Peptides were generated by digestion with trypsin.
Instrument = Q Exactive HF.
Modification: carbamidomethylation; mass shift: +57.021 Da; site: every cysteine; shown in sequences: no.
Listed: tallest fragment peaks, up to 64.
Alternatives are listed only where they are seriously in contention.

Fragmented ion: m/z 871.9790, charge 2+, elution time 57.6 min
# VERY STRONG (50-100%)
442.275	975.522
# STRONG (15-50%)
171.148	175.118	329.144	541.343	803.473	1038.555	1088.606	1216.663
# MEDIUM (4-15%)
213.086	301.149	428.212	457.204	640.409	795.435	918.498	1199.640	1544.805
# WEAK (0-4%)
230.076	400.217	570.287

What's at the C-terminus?
R (arginine).

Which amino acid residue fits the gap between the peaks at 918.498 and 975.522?
The two peaks differ by 57.024; this matches glycine (G), residue mass 57.021.

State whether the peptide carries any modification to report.
Modifications to report: none.

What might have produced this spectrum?
VVDGGVQIGDYVVPVAR
Probability correct: 99%

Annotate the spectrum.
- 171.15: a2
- 175.12: y1
- 230.08: int DGG
- 329.14: int VDGG
- 400.22: a5
- 428.21: b5
- 442.28: y4
- 541.34: y5
- 640.41: y6
- 803.47: y7
- 918.50: y8
- 975.52: y9
- 1088.61: y10
- 1199.64: y11-NH3
- 1216.66: y11
- 1544.81: y15